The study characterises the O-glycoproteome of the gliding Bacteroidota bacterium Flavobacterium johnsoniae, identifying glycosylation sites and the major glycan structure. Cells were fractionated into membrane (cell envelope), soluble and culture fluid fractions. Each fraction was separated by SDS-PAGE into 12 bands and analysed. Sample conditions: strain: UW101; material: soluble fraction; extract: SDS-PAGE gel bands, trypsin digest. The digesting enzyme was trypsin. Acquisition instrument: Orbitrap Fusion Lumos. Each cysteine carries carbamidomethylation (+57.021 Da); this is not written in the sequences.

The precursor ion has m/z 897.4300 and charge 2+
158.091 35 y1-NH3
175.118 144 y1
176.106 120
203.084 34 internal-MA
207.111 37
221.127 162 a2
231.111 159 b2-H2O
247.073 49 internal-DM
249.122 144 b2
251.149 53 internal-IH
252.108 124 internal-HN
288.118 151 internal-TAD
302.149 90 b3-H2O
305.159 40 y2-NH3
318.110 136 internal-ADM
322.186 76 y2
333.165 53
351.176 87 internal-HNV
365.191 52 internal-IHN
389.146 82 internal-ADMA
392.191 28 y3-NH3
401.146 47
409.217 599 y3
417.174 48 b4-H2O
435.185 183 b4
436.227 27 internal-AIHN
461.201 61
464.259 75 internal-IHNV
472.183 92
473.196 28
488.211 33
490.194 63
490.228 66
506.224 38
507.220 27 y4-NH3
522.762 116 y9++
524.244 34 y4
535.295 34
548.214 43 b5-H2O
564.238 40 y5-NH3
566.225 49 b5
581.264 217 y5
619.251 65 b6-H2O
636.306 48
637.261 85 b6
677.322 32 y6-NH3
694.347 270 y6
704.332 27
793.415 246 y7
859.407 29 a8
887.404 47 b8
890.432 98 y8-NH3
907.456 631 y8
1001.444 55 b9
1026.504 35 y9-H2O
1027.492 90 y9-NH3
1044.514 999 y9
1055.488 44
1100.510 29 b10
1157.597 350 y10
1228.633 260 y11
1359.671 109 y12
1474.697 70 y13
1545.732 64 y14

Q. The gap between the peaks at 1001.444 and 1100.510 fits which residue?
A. The match is valine (V): gap 99.066, residue mass 99.068.

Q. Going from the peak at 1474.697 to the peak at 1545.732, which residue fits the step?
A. The separation is 71.035, consistent with alanine (A) at residue mass 71.037.

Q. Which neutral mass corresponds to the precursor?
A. 1792.845 Da, obtained as 2 × (m/z − 1.00728).

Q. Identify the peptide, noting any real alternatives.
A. FTADMAIHNVIGDSFR
How sure: 99%
Other candidates: n/a

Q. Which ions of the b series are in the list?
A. b2, b4, b5, b6, b8, b9 and b10.

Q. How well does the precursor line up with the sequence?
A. Referenced to the computed m/z of 897.4356, the error is -6.2 ppm.

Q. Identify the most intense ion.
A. For m/z 1044.514, the assignment is y9: the last 9 residues (HNVIGDSFR), charge 1+.